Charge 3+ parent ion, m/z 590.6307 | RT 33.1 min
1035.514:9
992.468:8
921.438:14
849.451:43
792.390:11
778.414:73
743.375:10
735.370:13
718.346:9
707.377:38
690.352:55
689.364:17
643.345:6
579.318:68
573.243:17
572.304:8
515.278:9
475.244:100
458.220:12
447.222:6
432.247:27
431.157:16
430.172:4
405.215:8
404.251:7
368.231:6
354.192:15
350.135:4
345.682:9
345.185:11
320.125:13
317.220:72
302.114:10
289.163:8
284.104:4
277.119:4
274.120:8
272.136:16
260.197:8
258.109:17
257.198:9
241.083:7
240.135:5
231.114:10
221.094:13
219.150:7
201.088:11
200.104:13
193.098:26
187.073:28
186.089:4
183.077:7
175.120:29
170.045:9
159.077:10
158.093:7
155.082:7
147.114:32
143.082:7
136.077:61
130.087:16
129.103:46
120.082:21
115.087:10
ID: KKEEGYGEAAQFDGLK, almost certain, 99%
Modified residues: none; Molecular formula: C78H120N20O27; Theoretical neutral mass: 1768.8632 Da; Mass error: +4.0 ppm; Share of listed intensity explained: 73%; Backbone bonds with an ion: 13 of 15; Organism: Homo sapiens; Order not shown by the fragments: none
Interpreted peaks:
1035.514:9 = y10
992.468:8 = b9
921.438:14 = b8
849.451:43 = y8
792.390:11 = b7
778.414:73 = y7
743.375:10 = ?
735.370:13 = b6
718.346:9 = b6-NH3
707.377:38 = y6
690.352:55 = y6-NH3
689.364:17 = y6-H2O
643.345:6 = ?
579.318:68 = y5
573.243:17 = ?
572.304:8 = b5
515.278:9 = b4
475.244:100 = ?
458.220:12 = ?
447.222:6 = ?
432.247:27 = y4
431.157:16 = ?
430.172:4 = ?
405.215:8 = ?
404.251:7 = ?
368.231:6 = b3-H2O
354.192:15 = y6++
350.135:4 = int(EGY)
345.682:9 = y6-NH3++
345.185:11 = y6-H2O++
320.125:13 = int(FDG)
317.220:72 = y3
302.114:10 = ?
289.163:8 = ?
284.104:4 = ?
277.119:4 = ?
274.120:8 = ?
272.136:16 = ?
260.197:8 = y2
258.109:17 = int(GEA)
257.198:9 = b2
241.083:7 = ?
240.135:5 = ?
231.114:10 = ?
221.094:13 = int(GY)
219.150:7 = ?
201.088:11 = int(EA)
200.104:13 = int(AQ)
193.098:26 = int(GY-CO)
187.073:28 = int(EG)
186.089:4 = ?
183.077:7 = int(EA-H2O)
175.120:29 = ?
170.045:9 = ?
159.077:10 = int(EG-CO)
158.093:7 = ?
155.082:7 = ?
147.114:32 = y1
143.082:7 = int(AA)
136.077:61 = imm(Y)
130.087:16 = y1-NH3
129.103:46 = b2++
120.082:21 = imm(F)
115.087:10 = int(AA-CO)

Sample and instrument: The sample was sourced from Homo sapiens. Peptides were fragmented with HCD.